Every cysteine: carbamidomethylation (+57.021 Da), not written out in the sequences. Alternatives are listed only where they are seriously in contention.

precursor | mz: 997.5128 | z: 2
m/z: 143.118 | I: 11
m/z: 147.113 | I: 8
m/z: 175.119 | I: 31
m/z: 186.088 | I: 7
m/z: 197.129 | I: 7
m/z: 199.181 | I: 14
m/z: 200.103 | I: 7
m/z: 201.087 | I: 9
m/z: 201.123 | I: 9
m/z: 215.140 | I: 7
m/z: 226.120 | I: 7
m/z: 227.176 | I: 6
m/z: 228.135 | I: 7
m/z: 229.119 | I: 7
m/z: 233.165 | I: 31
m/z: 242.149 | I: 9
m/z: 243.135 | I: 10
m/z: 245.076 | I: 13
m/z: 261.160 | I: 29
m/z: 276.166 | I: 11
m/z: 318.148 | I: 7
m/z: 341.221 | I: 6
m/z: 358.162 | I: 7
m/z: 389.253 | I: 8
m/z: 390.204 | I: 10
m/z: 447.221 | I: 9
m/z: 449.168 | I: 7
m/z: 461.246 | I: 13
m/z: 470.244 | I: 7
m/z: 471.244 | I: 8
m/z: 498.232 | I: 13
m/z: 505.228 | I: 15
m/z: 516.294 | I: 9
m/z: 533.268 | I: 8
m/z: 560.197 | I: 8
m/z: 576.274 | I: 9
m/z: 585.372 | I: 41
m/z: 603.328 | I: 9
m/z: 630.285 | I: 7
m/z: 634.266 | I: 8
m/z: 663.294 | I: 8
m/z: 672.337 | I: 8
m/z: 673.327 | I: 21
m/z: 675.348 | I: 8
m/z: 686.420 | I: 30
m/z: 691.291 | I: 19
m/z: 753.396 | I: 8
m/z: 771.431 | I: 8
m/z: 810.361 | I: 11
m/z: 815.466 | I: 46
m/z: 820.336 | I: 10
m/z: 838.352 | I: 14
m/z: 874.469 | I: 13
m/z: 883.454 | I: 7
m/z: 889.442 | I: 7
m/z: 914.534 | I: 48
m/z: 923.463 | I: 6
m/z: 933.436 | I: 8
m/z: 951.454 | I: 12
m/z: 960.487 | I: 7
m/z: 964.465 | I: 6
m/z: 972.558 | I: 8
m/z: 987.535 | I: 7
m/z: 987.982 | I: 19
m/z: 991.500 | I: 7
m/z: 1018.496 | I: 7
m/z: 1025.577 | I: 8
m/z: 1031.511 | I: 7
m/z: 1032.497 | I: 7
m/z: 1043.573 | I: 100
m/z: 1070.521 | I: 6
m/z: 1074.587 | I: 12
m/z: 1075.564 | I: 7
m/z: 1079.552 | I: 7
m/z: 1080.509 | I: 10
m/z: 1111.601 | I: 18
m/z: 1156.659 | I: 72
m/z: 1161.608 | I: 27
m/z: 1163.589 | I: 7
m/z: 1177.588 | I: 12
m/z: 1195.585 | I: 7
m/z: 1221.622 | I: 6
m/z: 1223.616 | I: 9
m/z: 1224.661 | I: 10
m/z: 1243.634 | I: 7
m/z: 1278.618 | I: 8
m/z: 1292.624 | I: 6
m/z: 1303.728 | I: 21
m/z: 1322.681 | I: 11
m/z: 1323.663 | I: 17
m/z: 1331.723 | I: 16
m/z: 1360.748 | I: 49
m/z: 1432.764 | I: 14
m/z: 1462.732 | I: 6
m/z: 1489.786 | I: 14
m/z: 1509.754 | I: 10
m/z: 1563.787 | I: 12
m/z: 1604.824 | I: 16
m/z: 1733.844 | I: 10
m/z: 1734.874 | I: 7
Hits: {"FLEDEGFIEVETPVLTR": "99%"}
Modified residues: none
Formula: C91H140N20O30
Matched intensity: 56%
Backbone bonds with an ion: 14 of 16
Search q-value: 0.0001
Peak annotations:
| m/z | ion |
|---|---|
| 175.119 | y1 |
| 197.129 | PV internal |
| 201.123 | EV-CO internal |
| 215.140 | LT internal |
| 229.119 | EV internal |
| 233.165 | a2 |
| 243.135 | LE internal |
| 245.076 | ED internal |
| 261.160 | b2 |
| 276.166 | y2 |
| 358.162 | LED internal |
| 389.253 | y3 |
| 390.204 | b3 |
| 447.221 | EGFI internal |
| 449.168 | DEGF internal |
| 471.244 | IEVE internal |
| 505.228 | b4 |
| 585.372 | y5 |
| 634.266 | b5 |
| 663.294 | a6 |
| 686.420 | y6 |
| 691.291 | b6 |
| 815.466 | y7 |
| 820.336 | b7-H2O |
| 838.352 | b7 |
| 914.534 | y8 |
| 933.436 | b8-H2O |
| 951.454 | b8 |
| 1025.577 | y9-H2O |
| 1043.573 | y9 |
| 1080.509 | b9 |
| 1156.659 | y10 |
| 1303.728 | y11 |
| 1360.748 | y12 |
| 1489.786 | y13 |
| 1604.824 | y14 |
| 1733.844 | y15 |

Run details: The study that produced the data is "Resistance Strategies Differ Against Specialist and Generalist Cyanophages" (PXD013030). Experimental condition: organism: Synechococcus; treatment: cyanophage infection. Cleavage enzyme: trypsin. These are HCD spectra acquired on Q Exactive.